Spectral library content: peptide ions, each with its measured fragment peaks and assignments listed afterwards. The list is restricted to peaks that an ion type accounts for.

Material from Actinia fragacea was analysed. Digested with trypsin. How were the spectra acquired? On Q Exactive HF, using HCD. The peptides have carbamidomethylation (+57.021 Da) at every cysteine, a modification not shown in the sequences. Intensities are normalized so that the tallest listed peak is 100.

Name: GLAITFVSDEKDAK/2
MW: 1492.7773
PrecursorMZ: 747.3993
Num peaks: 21
120.08 24 Imm-F
129.10 54 y1-H2O
130.09 10 y1-NH3
143.12 22 a2
147.11 28 y1
171.11 51 b2
201.12 17 y2-NH3
218.15 21 y2
242.15 100 b3
327.24 12 a4
355.24 8 b4
461.27 9 y4
570.28 10 y10²⁺
590.31 14 y5
626.83 9 y11²⁺
705.35 10 y6
792.37 46 y7
891.44 40 y8
1038.51 41 y9
1139.56 90 y10
1252.64 14 y11
P(correct): 0.99

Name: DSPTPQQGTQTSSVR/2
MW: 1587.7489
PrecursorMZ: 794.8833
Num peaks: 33
157.10 7 int SP-CO
171.11 10 int PT-CO
175.12 9 y1
181.10 4 int PT-H2O
185.09 10 int SP
198.12 4 int PQ-CO
199.11 21 int PT
226.12 24 int PQ
282.11 8 b3-H2O
300.12 4 b3
354.18 10 int PQQ
383.16 4 b4-H2O
401.17 8 b4
448.25 4 y4
537.27 5 y10-H2O²⁺
549.30 8 y5
585.80 6 y11-H2O²⁺
586.29 15 y11-NH3²⁺
594.80 100 y11²⁺
645.32 5 y12²⁺
677.36 7 y6
684.85 8 y13-H2O²⁺
693.85 17 y13²⁺
778.41 5 y7
835.43 32 y8
946.46 5 y9-NH3
963.49 32 y9
1074.52 4 y10-NH3
1091.55 10 y10
1171.58 4 y11-NH3
1188.60 75 y11
1289.65 7 y12
1386.70 4 y13
P(correct): 0.99

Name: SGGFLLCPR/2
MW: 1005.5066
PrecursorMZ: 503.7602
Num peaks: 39
117.07 8 a2
120.08 60 Imm-F
133.04 2 Imm-C(cam)
145.06 21 b2
158.09 1 y1-NH3
175.12 7 y1
177.10 18 int GF-CO
184.07 2 b3-H2O
199.18 3 int LL-CO
202.08 28 b3
205.10 6 int GF
227.17 2 int LL
233.16 6 int FL-CO
255.14 13 y2-NH3
261.16 3 int FL
262.12 6 int GGF
272.17 20 y2
274.12 2 int LC
318.18 5 int GFL
321.15 33 a4
329.69 2 y5²⁺
331.14 4 b4-H2O
349.15 13 b4
375.20 2 int GGFL
387.20 1 int LLC
414.19 1 y3-H2O
415.17 6 y3-NH3
432.20 45 y3
434.24 7 a5
444.22 3 b5-H2O
462.23 4 b5
494.75 1 prec-H2O²⁺
545.28 100 y4
557.31 1 b6-H2O
641.34 1 y5-NH3
658.37 87 y5
805.44 13 y6
862.46 17 y7
919.48 6 y8
P(correct): 0.99

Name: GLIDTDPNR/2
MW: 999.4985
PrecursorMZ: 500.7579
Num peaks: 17
143.12 56 a2
171.11 24 b2
175.12 15 y1
201.12 11 int ID-CO
217.08 4 int DT
229.12 12 int ID
284.20 5 b3
368.20 4 y3-H2O
369.19 9 y3-NH3
386.22 100 y3
406.70 3 y7-H2O²⁺
428.18 3 int TDPN
472.25 3 y8²⁺
602.29 39 y5
699.30 7 y6-H2O
717.32 70 y6
830.40 25 y7
P(correct): 0.99

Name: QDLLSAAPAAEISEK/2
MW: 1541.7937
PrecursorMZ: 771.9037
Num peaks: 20
101.07 17 a1
102.06 24 Imm-E
129.10 43 y1-H2O
147.11 20 y1
226.08 15 b2-H2O
227.07 15 b2-NH3
244.09 51 b2
339.17 17 b3-H2O
340.15 14 b3-NH3
357.18 89 b3
363.19 15 y3
369.18 15 int PAAE
452.25 15 b4-H2O
476.28 17 y4
482.26 13 int PAAEI
844.44 100 y8
915.48 41 y9
986.52 40 y10
1073.55 83 y11
1186.63 29 y12
P(correct): 0.99